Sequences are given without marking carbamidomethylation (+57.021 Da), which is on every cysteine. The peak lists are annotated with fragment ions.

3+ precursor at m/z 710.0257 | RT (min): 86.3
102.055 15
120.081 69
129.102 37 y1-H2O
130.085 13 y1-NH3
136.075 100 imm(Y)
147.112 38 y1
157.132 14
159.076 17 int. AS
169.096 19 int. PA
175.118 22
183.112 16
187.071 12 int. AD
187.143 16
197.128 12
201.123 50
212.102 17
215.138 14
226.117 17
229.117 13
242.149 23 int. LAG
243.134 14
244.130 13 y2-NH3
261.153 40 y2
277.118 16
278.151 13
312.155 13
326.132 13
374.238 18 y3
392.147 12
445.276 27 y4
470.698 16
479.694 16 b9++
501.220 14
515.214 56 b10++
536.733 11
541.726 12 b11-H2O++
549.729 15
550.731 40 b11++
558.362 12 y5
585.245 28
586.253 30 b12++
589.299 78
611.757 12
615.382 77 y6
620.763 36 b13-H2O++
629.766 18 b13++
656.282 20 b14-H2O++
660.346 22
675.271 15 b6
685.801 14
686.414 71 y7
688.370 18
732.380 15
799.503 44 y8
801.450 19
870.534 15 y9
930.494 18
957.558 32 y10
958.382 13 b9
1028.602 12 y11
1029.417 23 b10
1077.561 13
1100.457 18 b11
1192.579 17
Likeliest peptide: YGDTHTPADAAASALAGLALNK
How sure: confident
Alternative assignments: none
Modifications: none
Molecular formula: C92H146N26O32
Order not shown by the fragments: Y1-T6, P7-D9
Apparently also in the isolation window: EVDFELVPVDMK [z=2] - 229.117 b2 | 278.151 y2 | 589.299 y5 | 688.370 y6 | 801.450 y7 | 930.494 y8 | 1077.561 y9 | 1192.579 y10

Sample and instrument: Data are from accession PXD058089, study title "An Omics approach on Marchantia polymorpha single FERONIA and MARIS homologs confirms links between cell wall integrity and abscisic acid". Species: Marchantia polymorpha. Experimental condition: run type: fraction series; material: thallus with rhizoids; pooled conditions: Tak-1, Tak-2, Mpfer-1, Mpmri-1; extract: strong cation exchange fractionation; fraction: SCX fraction 6. Digestion of the proteins employed trypsin. Instrument used: Q Exactive Plus. Fragmentation used: HCD.